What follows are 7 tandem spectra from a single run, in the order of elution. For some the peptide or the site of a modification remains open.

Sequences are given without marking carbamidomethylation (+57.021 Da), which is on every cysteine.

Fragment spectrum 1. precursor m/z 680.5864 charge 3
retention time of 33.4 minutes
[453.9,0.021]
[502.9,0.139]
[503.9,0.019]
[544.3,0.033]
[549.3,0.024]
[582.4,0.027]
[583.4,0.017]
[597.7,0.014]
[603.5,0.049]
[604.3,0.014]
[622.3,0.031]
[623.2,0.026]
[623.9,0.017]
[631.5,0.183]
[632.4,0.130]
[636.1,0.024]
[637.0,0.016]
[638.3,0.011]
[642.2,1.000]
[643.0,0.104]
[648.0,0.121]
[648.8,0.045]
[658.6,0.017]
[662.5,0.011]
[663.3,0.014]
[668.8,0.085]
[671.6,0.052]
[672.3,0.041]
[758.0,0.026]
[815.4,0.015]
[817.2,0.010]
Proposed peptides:
* EGGS(+79.97)DGDHPEREGGEGCSK (prob. 90%)
Modifications: phosphorylation on S4; Precursor error: +2.4 ppm; Backbone bonds with an ion: 2 of 18; Measured neutral mass: 2038.737 Da; Order not shown by the fragments: E1-D5, G6-H8, P9-K19
Fragment ions: 603.5 = y11²⁺, 648.0 = prec-H3PO4³⁺, 758.0 = y14²⁺

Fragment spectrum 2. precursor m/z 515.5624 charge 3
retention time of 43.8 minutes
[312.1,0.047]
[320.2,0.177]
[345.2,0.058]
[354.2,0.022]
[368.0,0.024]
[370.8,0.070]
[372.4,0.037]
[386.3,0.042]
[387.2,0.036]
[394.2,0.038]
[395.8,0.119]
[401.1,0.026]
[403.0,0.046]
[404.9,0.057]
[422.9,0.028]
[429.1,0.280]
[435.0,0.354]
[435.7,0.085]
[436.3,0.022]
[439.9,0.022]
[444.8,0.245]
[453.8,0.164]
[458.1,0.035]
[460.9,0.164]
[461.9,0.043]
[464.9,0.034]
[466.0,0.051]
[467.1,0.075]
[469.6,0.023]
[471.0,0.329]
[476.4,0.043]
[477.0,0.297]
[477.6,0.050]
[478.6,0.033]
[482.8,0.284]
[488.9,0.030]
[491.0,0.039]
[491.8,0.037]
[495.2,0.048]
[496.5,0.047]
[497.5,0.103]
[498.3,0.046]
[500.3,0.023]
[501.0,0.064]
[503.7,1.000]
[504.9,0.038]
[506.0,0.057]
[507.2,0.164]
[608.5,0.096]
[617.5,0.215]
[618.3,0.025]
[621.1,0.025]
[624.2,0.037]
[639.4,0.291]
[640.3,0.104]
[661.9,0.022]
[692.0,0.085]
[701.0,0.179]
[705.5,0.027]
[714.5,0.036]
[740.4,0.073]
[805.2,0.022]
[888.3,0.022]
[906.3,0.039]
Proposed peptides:
* GSS(+79.97)PTHSATPVHTSV (prob. 80%)
* GS(+79.97)SPTHSATPVHTSV (prob. 5%)
Too few site-determining ions to place the modification firmly.
Measured neutral mass: 1543.665 Da
Fragment ions for the leading candidate: 312.1 = b3, 320.2 = y6²⁺, 354.2 = b8-H3PO4²⁺, 404.9 = b9-H3PO4²⁺, 435.0 = y13-H3PO4³⁺, 444.8 = b9-H2O²⁺, 453.8 = b9²⁺, 608.5 = y12-H2O²⁺, 617.5 = y12²⁺, 639.4 = y6, 640.3 = y6 13C, 692.0 = y13-H2O²⁺, 701.0 = y13²⁺, 740.4 = y7, 805.2 = b8, 906.3 = b9

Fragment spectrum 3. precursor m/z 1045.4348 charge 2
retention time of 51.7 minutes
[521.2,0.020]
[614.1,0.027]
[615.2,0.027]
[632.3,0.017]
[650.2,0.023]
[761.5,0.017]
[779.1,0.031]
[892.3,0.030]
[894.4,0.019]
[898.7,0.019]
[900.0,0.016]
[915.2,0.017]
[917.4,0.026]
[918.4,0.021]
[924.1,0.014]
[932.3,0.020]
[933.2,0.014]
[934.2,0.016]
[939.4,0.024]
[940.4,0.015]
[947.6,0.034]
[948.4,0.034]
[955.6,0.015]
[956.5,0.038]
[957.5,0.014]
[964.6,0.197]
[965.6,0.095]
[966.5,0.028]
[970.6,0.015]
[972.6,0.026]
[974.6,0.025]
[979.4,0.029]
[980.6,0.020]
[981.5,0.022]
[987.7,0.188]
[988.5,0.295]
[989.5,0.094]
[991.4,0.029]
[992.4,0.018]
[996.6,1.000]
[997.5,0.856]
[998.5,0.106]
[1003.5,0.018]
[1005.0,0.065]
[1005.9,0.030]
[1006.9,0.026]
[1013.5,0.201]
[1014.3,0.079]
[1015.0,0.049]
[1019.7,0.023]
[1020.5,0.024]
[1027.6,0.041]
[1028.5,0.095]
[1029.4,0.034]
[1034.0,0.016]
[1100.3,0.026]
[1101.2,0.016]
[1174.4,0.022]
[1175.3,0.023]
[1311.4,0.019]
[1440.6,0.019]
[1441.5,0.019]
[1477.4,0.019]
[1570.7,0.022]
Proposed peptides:
* NRDVEM(+15.99)GNS(+79.97)VIEENEMK (prob. 99%)
Modifications: oxidation on M6 and phosphorylation on S9; Precursor error: +2.7 ppm; Backbone bonds with an ion: 8 of 16; Measured neutral mass: 2088.855 Da; Order not shown by the fragments: R2-E5, M6-N8, N14-K17
Fragment ions: 521.2 = y4, 614.1 = b5, 650.2 = y5, 779.1 = y6, 892.3 = y7, 932.3 = b8, 933.2 = b8 13C, 939.4 = y16-H3PO4²⁺, 988.5 = y16²⁺, 991.4 = y8, 992.4 = y8 13C, 996.6 = prec-H3PO4²⁺, 1100.3 = b10-H3PO4, 1101.2 = b10-H3PO4 13C, 1174.4 = y10-H3PO4, 1440.6 = b12, 1441.5 = b12 13C

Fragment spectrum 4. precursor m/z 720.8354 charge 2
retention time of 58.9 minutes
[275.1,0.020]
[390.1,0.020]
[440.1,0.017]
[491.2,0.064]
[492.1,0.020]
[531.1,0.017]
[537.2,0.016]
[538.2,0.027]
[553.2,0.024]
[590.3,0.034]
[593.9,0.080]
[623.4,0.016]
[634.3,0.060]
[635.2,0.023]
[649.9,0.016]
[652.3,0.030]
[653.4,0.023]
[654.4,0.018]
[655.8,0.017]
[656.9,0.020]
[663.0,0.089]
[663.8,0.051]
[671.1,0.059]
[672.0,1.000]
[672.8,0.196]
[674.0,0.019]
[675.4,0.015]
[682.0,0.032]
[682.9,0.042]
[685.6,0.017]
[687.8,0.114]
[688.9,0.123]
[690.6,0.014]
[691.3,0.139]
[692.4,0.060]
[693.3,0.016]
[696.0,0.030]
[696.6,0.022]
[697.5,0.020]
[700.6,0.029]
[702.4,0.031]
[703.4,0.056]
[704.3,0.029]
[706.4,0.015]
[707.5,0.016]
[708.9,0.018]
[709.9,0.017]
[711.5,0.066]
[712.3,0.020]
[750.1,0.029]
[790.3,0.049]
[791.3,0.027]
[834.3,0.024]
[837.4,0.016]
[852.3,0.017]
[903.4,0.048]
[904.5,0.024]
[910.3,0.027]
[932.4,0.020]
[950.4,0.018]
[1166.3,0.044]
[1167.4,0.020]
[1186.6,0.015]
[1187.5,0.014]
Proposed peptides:
* SS(+79.97)PADLVTVTDQK (prob. 65%)
* S(+79.97)SPADLVTVTDQK (prob. 35%)
Too few site-determining ions to place the modification firmly.
Measured neutral mass: 1439.656 Da
Fragment ions for the leading candidate: 275.1 = y2, 390.1 = y3, 440.1 = b5-H3PO4, 491.2 = y4, 492.1 = y4 13C, 538.2 = b5, 553.2 = b6-H3PO4, 590.3 = y5, 593.9 = y11²⁺, 652.3 = b7-H3PO4, 672.0 = prec-H3PO4²⁺, 691.3 = y6, 692.4 = y6 13C, 790.3 = y7, 791.3 = y7 13C, 834.3 = b8-NH3, 852.3 = b9-H3PO4, 903.4 = y8, 904.5 = y8 13C, 932.4 = b9-H2O, 1166.3 = b11, 1167.4 = b11 13C

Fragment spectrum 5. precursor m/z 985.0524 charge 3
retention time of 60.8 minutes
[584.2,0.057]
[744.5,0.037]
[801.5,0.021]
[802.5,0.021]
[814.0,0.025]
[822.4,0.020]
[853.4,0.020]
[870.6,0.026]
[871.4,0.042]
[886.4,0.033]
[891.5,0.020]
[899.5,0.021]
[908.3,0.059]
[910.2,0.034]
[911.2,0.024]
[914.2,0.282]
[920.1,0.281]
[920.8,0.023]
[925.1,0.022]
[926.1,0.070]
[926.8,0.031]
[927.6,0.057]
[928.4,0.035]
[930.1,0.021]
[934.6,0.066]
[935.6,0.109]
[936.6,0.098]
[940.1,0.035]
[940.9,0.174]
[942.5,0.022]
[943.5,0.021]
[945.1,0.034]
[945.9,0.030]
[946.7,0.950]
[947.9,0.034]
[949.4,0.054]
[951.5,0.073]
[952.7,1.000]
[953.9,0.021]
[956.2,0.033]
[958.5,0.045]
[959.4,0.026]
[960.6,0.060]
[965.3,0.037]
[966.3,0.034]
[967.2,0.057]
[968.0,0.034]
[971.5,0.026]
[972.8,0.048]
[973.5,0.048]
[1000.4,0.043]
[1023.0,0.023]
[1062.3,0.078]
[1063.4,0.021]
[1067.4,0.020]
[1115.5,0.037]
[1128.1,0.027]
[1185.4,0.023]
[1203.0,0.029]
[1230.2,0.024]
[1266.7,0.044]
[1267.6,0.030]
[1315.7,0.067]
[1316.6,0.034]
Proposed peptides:
* RS(+79.97)PQGSSES(+79.97)TSSDKEDDEATDYVFR (prob. 25%)
* RS(+79.97)PQGSSEST(+79.97)SSDKEDDEATDYVFR (prob. 20%)
* RS(+79.97)PQGSSESTSS(+79.97)DKEDDEATDYVFR (prob. 10%)
* RS(+79.97)PQGSSESTS(+79.97)SDKEDDEATDYVFR (prob. 10%)
Too few site-determining ions to place the modification firmly.
Measured neutral mass: 2952.135 Da
Fragment ions for the leading candidate: 920.1 = b16²⁺, 952.7 = prec-H3PO4³⁺, 1000.4 = y8, 1115.5 = y9

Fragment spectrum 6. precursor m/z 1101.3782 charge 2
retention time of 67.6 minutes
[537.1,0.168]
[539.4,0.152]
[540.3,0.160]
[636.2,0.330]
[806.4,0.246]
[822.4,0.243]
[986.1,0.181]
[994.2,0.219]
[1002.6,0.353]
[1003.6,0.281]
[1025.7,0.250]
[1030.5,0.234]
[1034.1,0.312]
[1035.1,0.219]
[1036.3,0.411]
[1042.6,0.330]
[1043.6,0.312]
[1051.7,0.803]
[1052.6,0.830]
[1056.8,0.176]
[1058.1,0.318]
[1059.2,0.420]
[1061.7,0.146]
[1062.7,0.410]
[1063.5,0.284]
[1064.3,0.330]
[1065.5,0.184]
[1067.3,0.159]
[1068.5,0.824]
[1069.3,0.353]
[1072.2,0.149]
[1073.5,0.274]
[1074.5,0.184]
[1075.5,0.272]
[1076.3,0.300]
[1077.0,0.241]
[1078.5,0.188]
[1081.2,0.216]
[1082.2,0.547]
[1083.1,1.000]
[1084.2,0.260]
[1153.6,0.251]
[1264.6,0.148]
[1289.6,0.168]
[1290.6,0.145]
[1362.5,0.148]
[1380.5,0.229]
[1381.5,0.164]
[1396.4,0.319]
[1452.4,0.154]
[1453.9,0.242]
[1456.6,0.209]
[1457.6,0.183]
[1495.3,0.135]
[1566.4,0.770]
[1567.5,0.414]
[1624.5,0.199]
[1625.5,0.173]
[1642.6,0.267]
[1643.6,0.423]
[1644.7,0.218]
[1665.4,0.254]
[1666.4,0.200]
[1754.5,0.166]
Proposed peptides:
* DYEEVGIDS(+79.97)YEDEDEGEE (prob. 85%)
Modifications: phosphorylation on S9; Precursor error: +2.2 ppm; Backbone bonds with an ion: 6 of 17; Measured neutral mass: 2200.742 Da; Order not shown by the fragments: D1-E4, G6-I7, D8-E11, D14-E18
Fragment ions: 537.1 = b4, 636.2 = b5, 806.4 = b7, 822.4 = y7, 1052.6 = prec-H3PO4²⁺, 1153.6 = b10-H3PO4, 1362.5 = b11-H2O, 1380.5 = b11, 1381.5 = b11 13C, 1396.4 = y11, 1495.3 = b12, 1566.4 = y13, 1567.5 = y13 13C, 1624.5 = b13, 1625.5 = b13 13C, 1665.4 = y14, 1666.4 = y14 13C

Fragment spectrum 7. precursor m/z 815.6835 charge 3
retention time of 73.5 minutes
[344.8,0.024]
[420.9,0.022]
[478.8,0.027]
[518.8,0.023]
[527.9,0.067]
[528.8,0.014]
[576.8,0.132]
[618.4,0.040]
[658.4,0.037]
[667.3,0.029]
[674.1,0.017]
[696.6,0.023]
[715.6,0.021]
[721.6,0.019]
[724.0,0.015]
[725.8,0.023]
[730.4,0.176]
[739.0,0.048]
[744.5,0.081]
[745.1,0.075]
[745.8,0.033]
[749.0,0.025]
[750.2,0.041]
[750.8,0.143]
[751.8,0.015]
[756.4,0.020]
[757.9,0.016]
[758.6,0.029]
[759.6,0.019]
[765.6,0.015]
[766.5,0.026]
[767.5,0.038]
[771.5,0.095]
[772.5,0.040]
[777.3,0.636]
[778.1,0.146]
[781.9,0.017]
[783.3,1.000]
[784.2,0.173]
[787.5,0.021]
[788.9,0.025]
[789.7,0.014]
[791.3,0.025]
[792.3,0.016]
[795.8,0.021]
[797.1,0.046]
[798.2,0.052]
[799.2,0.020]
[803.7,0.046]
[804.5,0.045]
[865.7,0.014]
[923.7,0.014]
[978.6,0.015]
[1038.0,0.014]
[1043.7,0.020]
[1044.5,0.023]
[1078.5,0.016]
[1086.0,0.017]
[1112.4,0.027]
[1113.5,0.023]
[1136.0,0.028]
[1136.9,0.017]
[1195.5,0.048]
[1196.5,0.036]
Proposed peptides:
* DGWNQNHFIT(+79.97)PVS(+79.97)TLERDR (prob. 60%)
* DGWNQNHFIT(+79.97)PVST(+79.97)LERDR (prob. 35%)
Too few site-determining ions to place the modification firmly.
Measured neutral mass: 2444.029 Da
Fragment ions for the leading candidate: 344.8 = y5²⁺, 527.9 = y9-H3PO4²⁺, 576.8 = y9²⁺, 618.4 = y10-H3PO4²⁺, 667.3 = y10²⁺, 771.5 = y6-H2O or y18-H2O³⁺, 777.3 = y18³⁺, 783.3 = prec-H3PO4³⁺, 1112.4 = b9, 1113.5 = b9 13C, 1136.0 = b18²⁺, 1195.5 = b10-H3PO4, 1196.5 = b10-H3PO4 13C

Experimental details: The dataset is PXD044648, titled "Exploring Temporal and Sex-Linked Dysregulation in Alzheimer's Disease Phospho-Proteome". Organism: Mus musculus. Conditions of this sample: material: hippocampus; time: 9 months of age; extract: TiO2-enriched phosphopeptides. The enzyme used for digestion was trypsin. Measured on LTQ Orbitrap Elite (CID). Low-resolution MS/MS; allow 0.5 m/z on fragment masses.